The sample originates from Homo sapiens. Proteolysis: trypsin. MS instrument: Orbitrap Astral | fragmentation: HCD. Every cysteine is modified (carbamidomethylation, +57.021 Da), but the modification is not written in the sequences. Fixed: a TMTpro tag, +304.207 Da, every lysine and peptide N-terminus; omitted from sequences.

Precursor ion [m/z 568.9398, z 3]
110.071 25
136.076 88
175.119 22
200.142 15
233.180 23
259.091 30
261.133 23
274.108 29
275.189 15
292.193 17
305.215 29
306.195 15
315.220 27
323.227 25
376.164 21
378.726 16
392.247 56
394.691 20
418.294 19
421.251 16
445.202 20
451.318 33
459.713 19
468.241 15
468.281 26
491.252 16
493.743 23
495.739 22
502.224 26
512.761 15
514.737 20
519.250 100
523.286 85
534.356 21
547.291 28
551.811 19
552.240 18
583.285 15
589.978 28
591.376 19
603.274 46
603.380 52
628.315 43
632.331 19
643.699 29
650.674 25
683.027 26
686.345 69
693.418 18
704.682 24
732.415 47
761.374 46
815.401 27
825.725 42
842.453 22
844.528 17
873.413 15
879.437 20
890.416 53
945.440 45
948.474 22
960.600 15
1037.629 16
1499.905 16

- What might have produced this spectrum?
  SMYEEEINETR
Assignment confidence: 99%
Next best: nothing close

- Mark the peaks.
    175.119 y_1
  519.250 y_4
  632.331 y_5
  761.374 y_6
  890.416 y_7
  392.247 b_1
  523.286 b_2
  686.345 b_3
  815.401 b_4
  502.224 y_4-NH3
  136.076 immonium Y
  305.215 tag ion

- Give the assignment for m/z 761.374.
  The peak at m/z 761.374 is the ion y_6, which here means the last 6 residues (EINETR), charge 1+.

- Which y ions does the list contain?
  y1, y4, y5, y6 and y7.